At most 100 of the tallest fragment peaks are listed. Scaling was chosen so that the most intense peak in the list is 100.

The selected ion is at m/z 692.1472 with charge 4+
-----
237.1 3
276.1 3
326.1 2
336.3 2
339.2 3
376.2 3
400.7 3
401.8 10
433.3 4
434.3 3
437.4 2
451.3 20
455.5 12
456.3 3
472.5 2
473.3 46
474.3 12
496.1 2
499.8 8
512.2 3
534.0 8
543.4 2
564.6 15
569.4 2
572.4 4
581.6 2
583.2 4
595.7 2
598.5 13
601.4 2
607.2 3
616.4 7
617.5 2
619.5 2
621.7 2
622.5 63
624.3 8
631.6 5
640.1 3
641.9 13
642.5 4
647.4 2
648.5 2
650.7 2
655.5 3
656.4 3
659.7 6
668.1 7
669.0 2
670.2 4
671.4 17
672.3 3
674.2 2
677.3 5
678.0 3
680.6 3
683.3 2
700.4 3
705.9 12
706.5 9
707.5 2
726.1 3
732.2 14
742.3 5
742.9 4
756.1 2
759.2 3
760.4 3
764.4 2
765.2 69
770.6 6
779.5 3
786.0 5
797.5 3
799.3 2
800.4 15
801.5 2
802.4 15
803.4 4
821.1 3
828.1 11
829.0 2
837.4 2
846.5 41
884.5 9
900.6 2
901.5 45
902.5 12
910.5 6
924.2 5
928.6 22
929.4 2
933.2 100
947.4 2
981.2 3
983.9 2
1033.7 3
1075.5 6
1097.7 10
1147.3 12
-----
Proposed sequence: (+229.16)-SLLQMVPLDEGASERPLQVPK(+229.16) (prob. 0.99)
Modified residues: a TMT 6/10/11-plex tag on the N-terminus and a TMT 6/10/11-plex tag on K21; Chemical formula: C117[13C]8H211N29[15N]2O36S; Explained intensity: 56%; Bonds covered: 13 of 20; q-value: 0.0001; Source protein: Inositol polyphosphate 5-phosphatase OCRL (OCRL, Q01968); Residues: 716-736
Assigned peaks: 376.2 -> y1; 401.8 -> b5++; 451.3 -> b6++; 473.3 -> y2; 474.3 -> y2 isotope; 572.4 -> y3; 598.5 -> y8++; 622.5 -> y15+++; 641.9 -> y9++; 671.4 -> b4; 672.3 -> b4 isotope; 700.4 -> y4; 705.9 -> y11++; 770.6 -> y12++; 802.4 -> b5; 803.4 -> b5 isotope; 828.1 -> y13++; 884.5 -> y14++ or b6-NH3; 901.5 -> b6; 902.5 -> b6 isotope; 910.5 -> y6; 928.6 -> b15++; 933.2 -> y15++; 1033.7 -> b17++; 1097.7 -> b18++; 1147.3 -> b19++

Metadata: Organism of origin: Homo sapiens. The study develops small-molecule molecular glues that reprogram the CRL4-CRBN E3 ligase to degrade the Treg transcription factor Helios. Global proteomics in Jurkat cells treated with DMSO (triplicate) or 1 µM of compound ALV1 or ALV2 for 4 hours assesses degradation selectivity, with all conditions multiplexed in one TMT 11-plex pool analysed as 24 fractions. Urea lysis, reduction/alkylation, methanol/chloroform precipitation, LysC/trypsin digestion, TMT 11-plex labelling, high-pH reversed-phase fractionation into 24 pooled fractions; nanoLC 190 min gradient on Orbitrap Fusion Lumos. Conditions of this sample: run type: fraction series; strain: Jurkat; material: cells; health: T-cell acute lymphoblastic leukemia cell line; time: 4 hours; tmt channels: vehicle (DMSO) x3, ALV1 1 µM, ALV2 1 µM; fraction: 6. The digestion used trypsin. MS/MS on Orbitrap Fusion Lumos, fragmentation by CID. MS2 resolution: low (0.5 m/z tolerance).